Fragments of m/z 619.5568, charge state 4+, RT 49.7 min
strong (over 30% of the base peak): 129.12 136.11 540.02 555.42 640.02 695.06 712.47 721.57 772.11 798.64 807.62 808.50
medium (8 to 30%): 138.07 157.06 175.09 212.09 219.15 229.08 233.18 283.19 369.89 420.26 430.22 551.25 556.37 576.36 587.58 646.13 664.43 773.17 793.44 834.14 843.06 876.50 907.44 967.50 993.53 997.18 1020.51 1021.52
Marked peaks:
| m/z | ion |
|---|---|
| 175.09 | y1 |
| 283.19 | y4(2+) |
| 540.02 | y8(2+) |
| 640.02 | y10(2+) |
| 721.57 | y11(2+) |
| 772.11 | y12(2+) |
| 807.62 | y13(2+) |
| 843.06 | y14(2+) |
| 229.08 | b2 |
| 576.36 | b5 |
| 907.44 | b16(2+) |
| 157.06 | y1-H2O |
| 834.14 | y14-H2O(2+) |
| 212.09 | b2-NH3 |
| 136.11 | imm. Y |
Best match: NNYALNTAATYAEPYRPVQYR (0.99)
Modified residues: none; Molecular formula: C111H163N31O34; Calculated monoisotopic mass: 2474.1979 Da; Precursor mass error: +0.1 ppm; Backbone bonds with an ion: 11 of 20; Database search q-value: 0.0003; Protein: Plakophilin-4 (Pkp4, Q68FH0); Residues: 467-487; Precursor neutral mass: 2474.198 Da

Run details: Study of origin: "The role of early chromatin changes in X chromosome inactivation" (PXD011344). The sample analysed here came from Mus musculus. The sample: strain: TX1072 female embryonic stem cell line or derived clone; material: embryonic stem cell nuclear extract; extract: anti-FLAG immunoprecipitation, on-bead digest. Protease used: trypsin. Acquisition details: instrument Orbitrap Fusion, fragmentation HCD. Fragment m/z values are accurate only to about 0.5.